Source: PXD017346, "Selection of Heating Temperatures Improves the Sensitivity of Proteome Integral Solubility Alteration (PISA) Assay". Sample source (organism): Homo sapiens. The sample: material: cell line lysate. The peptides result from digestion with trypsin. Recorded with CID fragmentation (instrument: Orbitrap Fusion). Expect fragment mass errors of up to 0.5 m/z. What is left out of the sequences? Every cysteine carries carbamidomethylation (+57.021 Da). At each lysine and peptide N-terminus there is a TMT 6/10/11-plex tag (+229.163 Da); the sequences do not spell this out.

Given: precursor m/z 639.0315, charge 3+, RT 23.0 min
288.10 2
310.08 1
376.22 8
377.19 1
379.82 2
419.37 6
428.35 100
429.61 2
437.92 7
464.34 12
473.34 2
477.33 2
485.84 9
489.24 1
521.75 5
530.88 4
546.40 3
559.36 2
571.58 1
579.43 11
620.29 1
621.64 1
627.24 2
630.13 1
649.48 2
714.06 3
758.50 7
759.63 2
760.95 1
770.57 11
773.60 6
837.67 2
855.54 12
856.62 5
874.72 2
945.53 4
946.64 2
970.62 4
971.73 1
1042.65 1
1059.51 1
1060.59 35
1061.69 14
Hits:
1. EVTTLTADPPDGIK [99%]
Modifications: only the fixed ones
Chemical formula: C79[13C]8H145N17[15N]2O28
Precursor mass error: +0.6 ppm
Share of listed intensity explained: 84%
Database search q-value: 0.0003
Organism: Homo sapiens
Order taken from the database: E1-T3, T4-L5, T6-A7, P10-D11
Ions assigned: y6²⁺ 428.35, b8 1060.59, b8 M+1 1061.69, y6 855.54, b7-H2O²⁺ 464.34, b13²⁺ 770.57, b9²⁺ 579.43, y7²⁺ 485.84, y1 376.22, y5 758.50, b5 773.60, b7 945.53, y7 970.62, b8²⁺ 530.88, b12²⁺ 714.06, y3 546.40, b7²⁺ 473.34, b3 559.36, y5 M+1 759.63, b7 M+1 946.64, y7 M+1 971.73, y1 M+1 377.19